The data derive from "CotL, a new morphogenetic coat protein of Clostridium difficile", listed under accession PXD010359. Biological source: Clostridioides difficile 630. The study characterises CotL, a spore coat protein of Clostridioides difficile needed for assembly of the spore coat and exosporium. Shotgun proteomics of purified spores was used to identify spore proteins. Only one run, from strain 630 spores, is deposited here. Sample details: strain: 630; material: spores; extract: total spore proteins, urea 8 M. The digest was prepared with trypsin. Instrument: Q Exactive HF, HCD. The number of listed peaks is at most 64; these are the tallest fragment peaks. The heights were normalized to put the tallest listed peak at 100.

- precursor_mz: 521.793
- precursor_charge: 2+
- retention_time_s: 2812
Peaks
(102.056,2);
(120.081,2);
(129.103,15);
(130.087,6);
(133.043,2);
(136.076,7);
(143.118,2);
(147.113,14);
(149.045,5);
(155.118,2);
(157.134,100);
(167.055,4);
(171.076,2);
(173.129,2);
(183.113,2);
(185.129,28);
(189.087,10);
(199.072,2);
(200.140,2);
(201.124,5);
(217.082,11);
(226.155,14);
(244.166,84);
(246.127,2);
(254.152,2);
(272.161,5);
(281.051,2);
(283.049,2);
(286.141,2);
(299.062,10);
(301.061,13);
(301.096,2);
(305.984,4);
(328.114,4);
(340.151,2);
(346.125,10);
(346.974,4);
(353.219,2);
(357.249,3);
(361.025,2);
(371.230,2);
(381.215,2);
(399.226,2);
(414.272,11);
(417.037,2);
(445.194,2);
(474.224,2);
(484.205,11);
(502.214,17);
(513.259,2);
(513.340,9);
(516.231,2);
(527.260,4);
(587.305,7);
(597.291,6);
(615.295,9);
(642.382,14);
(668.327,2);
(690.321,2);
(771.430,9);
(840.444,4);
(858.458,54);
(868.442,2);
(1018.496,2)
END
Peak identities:
147.113 y1
244.166 y2
357.249 y3
414.272 y4
513.340 y5
642.382 y6
771.430 y7
858.458 y8
185.129 b2
272.161 b3
129.103 y1-H2O
130.087 y1-NH3
226.155 y2-H2O
840.444 y8-H2O
254.152 b3-H2O
668.327 b7-H2O
157.134 a2
173.129 int(LS-CO)
183.113 int(LS-H2O)
189.087 int(SE-CO)
199.072 int(SE-H2O)
201.124 int(LS)
217.082 int(SE)
286.141 int(EVG)
328.114 int(SEE-H2O)
346.125 int(SEE)
399.226 int(EVGI)
445.194 int(SEEV)
102.056 Imm-E
Proposed sequence: ALSEEVGIPK - 99%
Mods: none
Chemical formula: C46H79N11O16
Intensity explained: 75%
Protein: Alcohol dehydrogenase (CD630_30060, Q184J7)
Protein positions: 327-336